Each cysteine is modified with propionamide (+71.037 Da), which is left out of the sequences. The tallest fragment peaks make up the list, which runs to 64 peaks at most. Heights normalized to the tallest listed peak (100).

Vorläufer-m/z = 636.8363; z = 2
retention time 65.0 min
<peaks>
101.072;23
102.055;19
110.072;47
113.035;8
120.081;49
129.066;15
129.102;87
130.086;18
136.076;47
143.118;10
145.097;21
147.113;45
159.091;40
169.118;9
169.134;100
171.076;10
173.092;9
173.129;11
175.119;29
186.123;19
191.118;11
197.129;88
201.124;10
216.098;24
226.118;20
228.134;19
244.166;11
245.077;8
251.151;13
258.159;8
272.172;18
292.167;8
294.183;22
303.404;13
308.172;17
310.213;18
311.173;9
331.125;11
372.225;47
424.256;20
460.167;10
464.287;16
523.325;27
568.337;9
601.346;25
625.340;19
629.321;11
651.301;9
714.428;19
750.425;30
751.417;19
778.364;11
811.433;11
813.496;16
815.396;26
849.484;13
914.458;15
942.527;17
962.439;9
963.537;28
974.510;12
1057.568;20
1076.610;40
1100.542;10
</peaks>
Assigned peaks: 129.102 y1-H2O | 120.081 imm. F | 110.072 imm. H | 147.113 y1 | 601.346 y5 | 216.098 b2 | 294.183 y2 | 1057.568 y9 | 714.428 y6 | 102.055 imm. E | 130.086 y1-NH3 | 308.172 internal IHG | 464.287 y4 | 813.496 y7 | 331.125 b3 | 460.167 b4
Ranked matches:
1. TNDEVIHGIFK - very strong
Formula: C57H89N15O18 | Calculated mass: 1271.6510 Da | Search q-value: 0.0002 | Taxon: Homo sapiens | Precursor neutral mass: 1271.658 Da

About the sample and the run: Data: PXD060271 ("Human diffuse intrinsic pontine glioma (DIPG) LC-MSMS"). Sample origin: Homo sapiens. The digestion used trypsin. Fragmentation: HCD; instrument: Q Exactive HF.